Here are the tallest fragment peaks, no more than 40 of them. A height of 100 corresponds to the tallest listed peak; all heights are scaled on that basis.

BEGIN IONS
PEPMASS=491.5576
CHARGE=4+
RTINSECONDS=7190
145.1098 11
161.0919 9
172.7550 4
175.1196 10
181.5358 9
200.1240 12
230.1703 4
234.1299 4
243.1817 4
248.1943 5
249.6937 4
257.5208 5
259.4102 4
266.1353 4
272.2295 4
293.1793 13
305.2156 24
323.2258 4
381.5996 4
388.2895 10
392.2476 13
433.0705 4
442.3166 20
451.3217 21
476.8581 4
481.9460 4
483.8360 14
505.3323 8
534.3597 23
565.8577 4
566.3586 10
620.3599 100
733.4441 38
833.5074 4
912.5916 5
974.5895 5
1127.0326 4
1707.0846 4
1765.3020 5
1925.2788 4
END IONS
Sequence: [TMTpro]-SLDLVTM[Oxidation]K[TMTpro]K[TMTpro]
Estimated probability: 99%
Modified residues: a TMTpro tag on the N-terminus, oxidation on M7, a TMTpro tag on K8 and a TMTpro tag on K9
Chemical formula: C69[13C]21H158N14[15N]6O24S
Precursor error: +0.4 ppm
Bonds covered: 7 of 8
Ion assignments:
305.2156,cleaved tag
392.2476,b1
442.3166,y2^2
451.3217,y1
505.3323,b2
534.3597,y4-CH4SO^2
566.3586,y4^2
620.3599,b3
733.4441,b4

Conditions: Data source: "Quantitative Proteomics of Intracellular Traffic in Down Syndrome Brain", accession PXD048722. The sample originates from Mus musculus. Sample details: strain: Ts65Dn x B6C3F1 offspring; material: cerebral cortex synaptic fraction; extract: Triton-insoluble synaptic fraction. Proteolysis was carried out with trypsin. Instrument used: Orbitrap Fusion.